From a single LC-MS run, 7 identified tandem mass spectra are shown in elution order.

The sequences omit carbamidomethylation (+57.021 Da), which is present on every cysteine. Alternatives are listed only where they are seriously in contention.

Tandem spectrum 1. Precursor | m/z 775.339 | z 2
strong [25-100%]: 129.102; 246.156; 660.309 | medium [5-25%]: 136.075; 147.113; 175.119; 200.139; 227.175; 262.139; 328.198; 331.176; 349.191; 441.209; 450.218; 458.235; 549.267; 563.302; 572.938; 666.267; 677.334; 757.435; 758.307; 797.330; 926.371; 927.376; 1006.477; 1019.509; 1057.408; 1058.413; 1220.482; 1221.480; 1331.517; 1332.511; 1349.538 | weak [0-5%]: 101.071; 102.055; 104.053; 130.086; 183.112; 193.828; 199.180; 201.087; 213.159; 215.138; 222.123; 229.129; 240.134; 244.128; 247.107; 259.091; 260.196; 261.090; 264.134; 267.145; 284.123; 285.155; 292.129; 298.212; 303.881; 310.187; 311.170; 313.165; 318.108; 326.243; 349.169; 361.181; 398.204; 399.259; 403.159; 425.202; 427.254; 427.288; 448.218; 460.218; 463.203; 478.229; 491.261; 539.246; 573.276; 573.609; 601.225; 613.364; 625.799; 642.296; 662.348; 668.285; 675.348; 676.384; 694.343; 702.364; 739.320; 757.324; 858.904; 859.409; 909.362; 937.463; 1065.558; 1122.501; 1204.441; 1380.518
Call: AKQYMEEENYDK at M+2 (99%)
PTMs: none
Molecular formula: C66H98N16O25S
Precursor neutral mass: 1548.663 Da (M+2 peak)
Interpreted peaks: 147.11 y1, 262.14 y2, 425.20 y3, 539.25 y4, 668.29 y5, 797.33 y6, 926.37 y7, 1057.41 y8, 1220.48 y9, 200.14 b2, 328.20 b3, 491.26 b4, 129.10 y1-H2O, 130.09 y1-NH3, 244.13 y2-H2O, 1331.52 y10-NH3, 183.11 b2-NH3, 310.19 b3-H2O, 311.17 b3-NH3, 101.07 immonium Q, 102.06 immonium E, 104.05 immonium M, 136.08 immonium Y, 927.38 y7 13C, 1058.41 y8 13C, 1221.48 y9 13C, 1332.51 y10-NH3 13C

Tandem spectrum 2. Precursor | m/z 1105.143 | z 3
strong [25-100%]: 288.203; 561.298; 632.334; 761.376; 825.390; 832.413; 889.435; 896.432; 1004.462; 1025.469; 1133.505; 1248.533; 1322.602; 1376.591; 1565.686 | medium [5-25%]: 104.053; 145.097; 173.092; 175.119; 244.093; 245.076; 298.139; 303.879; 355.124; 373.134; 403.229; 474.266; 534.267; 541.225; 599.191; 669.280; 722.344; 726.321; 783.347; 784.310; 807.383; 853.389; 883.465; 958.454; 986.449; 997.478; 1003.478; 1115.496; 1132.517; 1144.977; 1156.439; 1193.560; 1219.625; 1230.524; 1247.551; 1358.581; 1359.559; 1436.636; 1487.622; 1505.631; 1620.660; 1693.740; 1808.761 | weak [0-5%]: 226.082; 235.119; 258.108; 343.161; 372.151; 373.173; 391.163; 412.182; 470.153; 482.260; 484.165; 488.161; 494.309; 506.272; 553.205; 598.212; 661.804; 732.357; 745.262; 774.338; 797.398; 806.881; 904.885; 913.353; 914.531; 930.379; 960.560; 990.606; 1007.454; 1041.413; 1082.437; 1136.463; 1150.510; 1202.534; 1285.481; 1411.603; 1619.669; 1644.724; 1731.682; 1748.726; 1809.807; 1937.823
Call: TAMSTPHVAEPAENEQDEQDEN(deam)GAEASADLR (99%)
PTMs: deamidation on N22
Molecular formula: C132H205N39O59S
Precursor neutral mass: 3312.407 Da
Interpreted peaks: 175.12 y1, 288.20 y2, 403.23 y3, 474.27 y4, 561.30 y5, 632.33 y6, 761.38 y7, 832.41 y8, 889.44 y9, 1004.46 y10, 1133.51 y11, 1248.53 y12, 1376.59 y13, 1505.63 y14, 1620.66 y15, 1748.73 y16, 1144.98 y21++, 1411.60 y26++, 173.09 b2, 391.16 b4, 726.32 b7, 825.39 b8, 896.43 b9, 1025.47 b10, 1193.56 b12, 1322.60 b13, 661.80 b13++, 1436.64 b14, 1565.69 b15, 783.35 b15++, 1693.74 b16, 1808.76 b17, 904.89 b17++, 1937.82 b18, 986.45 y10-H2O, 1115.50 y11-H2O, 1230.52 y12-H2O, 1358.58 y13-H2O, 1359.56 y13-NH3, 1487.62 y14-H2O, 1731.68 y16-NH3, 930.38 y17-H2O++, 1136.46 y21-NH3++, 807.38 b8-H2O, 1007.45 b10-H2O, 774.34 b15-H2O++, 1082.44 b20-NH3++, 145.10 a2, 797.40 a8, 997.48 a10, 226.08 int EN-H2O, 235.12 int PH, 244.09 int EN, 245.08 int DE, 258.11 int EQ, 298.14 int AEP, 355.12 int ENE-H2O, 372.15 int NEQ, 373.13 int ENE, 412.18 int PAEN, 488.16 int DEQD, 534.27 int PHVAE, 541.23 int PAENE, 669.28 int PAENEQ, 104.05 immonium M

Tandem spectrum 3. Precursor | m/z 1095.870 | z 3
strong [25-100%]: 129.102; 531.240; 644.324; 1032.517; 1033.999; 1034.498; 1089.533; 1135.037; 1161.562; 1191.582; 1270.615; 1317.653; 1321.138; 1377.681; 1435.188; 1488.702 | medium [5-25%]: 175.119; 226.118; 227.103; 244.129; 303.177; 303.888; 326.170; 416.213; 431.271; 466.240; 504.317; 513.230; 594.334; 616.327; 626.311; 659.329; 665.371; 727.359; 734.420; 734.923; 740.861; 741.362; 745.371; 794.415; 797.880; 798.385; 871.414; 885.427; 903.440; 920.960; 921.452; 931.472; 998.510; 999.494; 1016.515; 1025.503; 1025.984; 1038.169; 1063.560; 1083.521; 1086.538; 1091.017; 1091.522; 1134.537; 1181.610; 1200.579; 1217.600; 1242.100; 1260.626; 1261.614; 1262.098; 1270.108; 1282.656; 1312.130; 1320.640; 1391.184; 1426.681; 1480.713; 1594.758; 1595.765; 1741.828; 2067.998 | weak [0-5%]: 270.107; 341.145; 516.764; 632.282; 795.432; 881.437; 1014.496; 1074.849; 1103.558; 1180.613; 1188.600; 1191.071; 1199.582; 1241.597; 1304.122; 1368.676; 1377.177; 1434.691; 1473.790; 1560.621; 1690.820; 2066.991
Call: ATDKDITGTLSNPEVFNYGVETHEAYKQR at M+2 (99%)
PTMs: none
Molecular formula: C143H219N39O50
Precursor neutral mass: 3284.588 Da (M+2 peak)
Interpreted peaks: 175.12 y1, 303.18 y2, 431.27 y3, 594.33 y4, 665.37 y5, 794.42 y6, 931.47 y7, 466.24 y7++, 1032.52 y8, 516.76 y8++, 1161.56 y9, 1260.63 y10, 1317.65 y11, 659.33 y11++, 1480.71 y12, 740.86 y12++, 1594.76 y13, 797.88 y13++, 1741.83 y14, 871.41 y14++, 2066.99 y17, 1034.00 y17++, 1091.02 y18++, 1134.54 y19++, 1191.07 y20++, 1241.60 y21++, 1270.11 y22++, 1320.64 y23++, 1377.18 y24++, 1434.69 y25++, 416.21 b4, 531.24 b5, 644.32 b6, 745.37 b7, 903.44 b9, 1016.52 b10, 1103.56 b11, 1217.60 b12, 1312.13 y23-NH3++, 1368.68 y24-NH3++, 270.11 b3-H2O, 513.23 b5-H2O, 626.31 b6-H2O, 727.36 b7-H2O, 885.43 b9-H2O, 998.51 b10-H2O, 999.49 b10-NH3, 1086.54 b11-NH3, 1199.58 b12-H2O, 1200.58 b12-NH3, 616.33 a6, 1089.53 prec-NH3+++, 227.10 int PE, 244.13 int DK, 326.17 int PEV, 341.15 int NPE, 741.36 y12++ 13C, 798.39 y13++ 13C, 1034.50 y17++ 13C, 1091.52 y18++ 13C, 1135.04 y19++ 13C, 1191.58 y20++ 13C, 1242.10 y21++ 13C, 1270.62 y22++ 13C, 1321.14 y23++ 13C, 1377.68 y24++ 13C, 1435.19 y25++ 13C, 1595.77 y13 13C, 2068.00 y17 13C

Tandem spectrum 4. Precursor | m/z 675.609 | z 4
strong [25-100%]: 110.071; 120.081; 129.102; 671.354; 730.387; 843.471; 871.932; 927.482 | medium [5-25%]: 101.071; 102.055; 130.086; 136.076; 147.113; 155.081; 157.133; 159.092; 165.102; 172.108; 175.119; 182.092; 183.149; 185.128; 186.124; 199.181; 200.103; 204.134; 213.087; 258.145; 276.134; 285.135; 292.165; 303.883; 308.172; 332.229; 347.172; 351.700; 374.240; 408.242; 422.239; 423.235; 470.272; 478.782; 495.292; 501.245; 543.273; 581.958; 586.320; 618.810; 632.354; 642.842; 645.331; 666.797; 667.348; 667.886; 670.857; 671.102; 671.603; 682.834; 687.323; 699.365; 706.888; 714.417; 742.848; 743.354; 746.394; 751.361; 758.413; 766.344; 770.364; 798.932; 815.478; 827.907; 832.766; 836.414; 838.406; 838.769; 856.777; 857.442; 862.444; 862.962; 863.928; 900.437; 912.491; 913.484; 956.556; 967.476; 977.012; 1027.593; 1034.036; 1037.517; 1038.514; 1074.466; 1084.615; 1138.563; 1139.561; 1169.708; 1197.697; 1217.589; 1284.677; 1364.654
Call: LAERPYIIAGLHFDQEVNHYKGK at M+1 (99%)
PTMs: none
Molecular formula: C124H188N34O34
Precursor neutral mass: 2698.407 Da (M+1 peak)
Interpreted peaks: 147.11 y1, 204.13 y2, 332.23 y3, 495.29 y4, 632.35 y5, 746.39 y6, 423.24 y7++, 1217.59 y10, 1364.65 y11, 682.83 y11++, 751.36 y12++, 501.25 y12+++, 836.41 y14++, 871.93 y15++, 838.77 y21+++, 862.44 y22+++, 185.13 b2, 470.27 b4, 730.39 b6, 843.47 b7, 422.24 b7++, 956.56 b8, 478.78 b8++, 1027.59 b9, 1084.62 b10, 1197.70 b11, 667.89 b12++, 798.93 b14++, 862.96 b15++, 927.48 b16++, 977.01 b17++, 1034.04 b18++, 129.10 y1-H2O, 130.09 y1-NH3, 186.12 y2-H2O, 543.27 y9-NH3++, 742.85 y12-NH3++, 827.91 y14-NH3++, 157.13 a2, 815.48 a7, 1169.71 a11, 670.86 prec-H2O++++, 671.10 prec-NH3++++, 285.14 int HF, 292.17 int YK, 308.17 int GLH, 101.07 immonium Q, 102.06 immonium E, 110.07 immonium H, 120.08 immonium F, 136.08 immonium Y, 671.35 prec-NH3++++ 13C, 671.60 prec-NH3++++ 13C2, 743.35 y12-NH3++ 13C

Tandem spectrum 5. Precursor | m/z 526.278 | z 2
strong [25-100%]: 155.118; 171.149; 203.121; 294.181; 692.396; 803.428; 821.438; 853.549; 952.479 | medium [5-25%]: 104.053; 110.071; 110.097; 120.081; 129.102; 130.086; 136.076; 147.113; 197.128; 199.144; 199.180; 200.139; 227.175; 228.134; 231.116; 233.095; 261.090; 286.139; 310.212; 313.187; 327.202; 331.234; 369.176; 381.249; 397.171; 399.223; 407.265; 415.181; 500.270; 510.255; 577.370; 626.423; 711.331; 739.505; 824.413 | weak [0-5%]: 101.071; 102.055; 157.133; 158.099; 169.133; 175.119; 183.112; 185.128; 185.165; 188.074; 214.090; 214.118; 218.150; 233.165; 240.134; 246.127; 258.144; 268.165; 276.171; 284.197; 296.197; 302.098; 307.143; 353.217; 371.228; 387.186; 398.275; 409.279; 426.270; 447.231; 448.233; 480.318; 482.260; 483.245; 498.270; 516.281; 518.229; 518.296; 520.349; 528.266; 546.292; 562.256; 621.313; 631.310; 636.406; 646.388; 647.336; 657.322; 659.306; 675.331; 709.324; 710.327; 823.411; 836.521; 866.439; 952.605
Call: VMEN(deam)GLLFK (99%)
PTMs: deamidation on N4
Molecular formula: C48H78N10O14S
Precursor neutral mass: 1050.541 Da
Interpreted peaks: 147.11 y1, 294.18 y2, 407.27 y3, 520.35 y4, 577.37 y5, 692.40 y6, 821.44 y7, 952.48 y8, 231.12 b2, 129.10 y1-H2O, 130.09 y1-NH3, 276.17 y2-H2O, 803.43 y7-H2O, 203.12 a2, 199.18 int LL-CO, 227.18 int LL, 233.10 int ME-CO, 261.09 int ME, 284.20 int GLL, 286.14 int N(deam)GL, 302.10 int EN(deam)G, 399.22 int N(deam)GLL, 415.18 int EN(deam)GL, 102.06 immonium E, 104.05 immonium M, 120.08 immonium F

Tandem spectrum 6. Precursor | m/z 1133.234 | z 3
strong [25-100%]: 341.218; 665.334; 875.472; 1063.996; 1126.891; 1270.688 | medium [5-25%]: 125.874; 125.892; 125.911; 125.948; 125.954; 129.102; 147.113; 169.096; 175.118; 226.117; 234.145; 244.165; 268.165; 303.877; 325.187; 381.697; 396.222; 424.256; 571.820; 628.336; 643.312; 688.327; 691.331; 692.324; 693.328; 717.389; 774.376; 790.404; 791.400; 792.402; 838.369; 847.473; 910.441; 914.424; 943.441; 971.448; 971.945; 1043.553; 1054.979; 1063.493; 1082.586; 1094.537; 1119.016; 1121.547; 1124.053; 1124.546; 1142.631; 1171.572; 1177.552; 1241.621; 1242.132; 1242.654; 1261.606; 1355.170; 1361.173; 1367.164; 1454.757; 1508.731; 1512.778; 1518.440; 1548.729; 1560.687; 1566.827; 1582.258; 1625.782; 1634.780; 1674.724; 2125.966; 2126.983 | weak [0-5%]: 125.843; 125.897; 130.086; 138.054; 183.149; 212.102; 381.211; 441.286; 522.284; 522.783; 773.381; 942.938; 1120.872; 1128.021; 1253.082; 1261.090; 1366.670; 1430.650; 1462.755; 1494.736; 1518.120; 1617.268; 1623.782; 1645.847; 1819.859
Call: ERGPPQPLPAVQPSGPIN(deam)MEETRPEGSYFSK at M+1 (85%)
PTMs: deamidation on N18
Molecular formula: C149H230N40O49S
Precursor neutral mass: 3396.680 Da (M+1 peak)
Interpreted peaks: 147.11 y1, 234.15 y2, 381.21 y3, 688.33 y6, 914.42 y8, 1171.57 y10, 1560.69 y13, 838.37 y14++, 943.44 y16++, 971.95 y17++, 2126.98 y19, 1064.00 y19++, 1128.02 y20++, 1177.55 y21++, 1261.61 y23++, 1366.67 y25++, 665.33 b6, 381.70 b7++, 875.47 b8, 1043.55 b10, 522.28 b10++, 1142.63 b11, 571.82 b11++, 1270.69 b12, 1454.76 b14, 1242.13 b23++, 1355.17 b25++, 1508.73 b28++, 1582.26 b29++, 1625.78 b30++, 129.10 y1-H2O, 130.09 y1-NH3, 1054.98 y19-H2O++, 1119.02 y20-H2O++, 1253.08 y23-NH3++, 212.10 b4-NH3++, 1617.27 b30-NH3++, 847.47 a8, 1126.89 prec-H2O+++, 169.10 int PA, 226.12 int PQ, 268.17 int PAV, 325.19 int VQP, 396.22 int PAVQ, 522.78 b10++ 13C, 1367.16 y25++ 13C

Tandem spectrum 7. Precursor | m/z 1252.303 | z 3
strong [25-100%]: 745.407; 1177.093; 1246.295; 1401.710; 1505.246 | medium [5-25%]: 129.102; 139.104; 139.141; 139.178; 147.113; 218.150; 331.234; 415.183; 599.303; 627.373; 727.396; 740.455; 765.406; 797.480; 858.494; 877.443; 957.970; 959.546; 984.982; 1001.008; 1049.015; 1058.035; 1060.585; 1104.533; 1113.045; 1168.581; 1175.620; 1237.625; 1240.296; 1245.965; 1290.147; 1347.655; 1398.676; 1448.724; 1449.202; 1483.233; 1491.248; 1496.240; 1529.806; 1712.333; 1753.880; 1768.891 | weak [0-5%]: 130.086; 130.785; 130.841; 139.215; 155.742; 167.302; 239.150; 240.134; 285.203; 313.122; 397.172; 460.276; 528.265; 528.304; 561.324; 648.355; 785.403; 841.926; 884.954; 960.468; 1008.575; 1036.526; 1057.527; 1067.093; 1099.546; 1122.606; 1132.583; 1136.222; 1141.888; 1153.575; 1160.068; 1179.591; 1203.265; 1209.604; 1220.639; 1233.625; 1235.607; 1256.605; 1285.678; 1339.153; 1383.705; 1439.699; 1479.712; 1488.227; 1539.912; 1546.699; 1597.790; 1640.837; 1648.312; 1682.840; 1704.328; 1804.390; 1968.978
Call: KRGWVLGPNNYYSFASQQQKPEDTTIPSTELAK at M+1 (99%)
PTMs: none
Molecular formula: C168H257N45O53
Precursor neutral mass: 3753.887 Da (M+1 peak)
Interpreted peaks: 147.11 y1, 218.15 y2, 331.23 y3, 460.28 y4, 561.32 y5, 648.36 y6, 745.41 y7, 858.49 y8, 959.55 y9, 1060.59 y10, 1175.62 y11, 1401.71 y13, 1529.81 y14, 765.41 y14++, 1001.01 y18++, 1036.53 y19++, 1153.58 y21++, 285.20 b2, 528.30 b4, 627.37 b5, 740.46 b6, 797.48 b7, 1008.58 b9, 1122.61 b10, 1285.68 b11, 1682.84 b14, 841.93 b14++, 1753.88 b15, 877.44 b15++, 1968.98 b17, 984.98 b17++, 1049.02 b18++, 1113.05 b19++, 1177.09 b20++, 1290.15 b22++, 1347.66 b23++, 1505.25 b26++, 1712.33 b30++, 1768.89 b31++, 1804.39 b32++, 129.10 y1-H2O, 130.09 y1-NH3, 727.40 y7-H2O, 1383.71 y13-H2O, 1640.84 y15-NH3, 884.95 y16-NH3++, 1104.53 b19-NH3++, 1168.58 b20-NH3++, 1339.15 b23-NH3++, 1439.70 b25-H2O++, 1496.24 b26-H2O++, 1245.97 prec-H2O+++, 1246.30 prec-NH3+++, 415.18 int PSTE, 528.27 int PSTEL, 599.30 int PSTELA

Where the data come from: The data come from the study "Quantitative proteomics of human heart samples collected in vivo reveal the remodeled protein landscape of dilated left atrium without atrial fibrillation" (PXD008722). Origin (species): Homo sapiens. Digestion of the proteins employed trypsin. Precursors were fragmented using HCD; instrument: Q Exactive.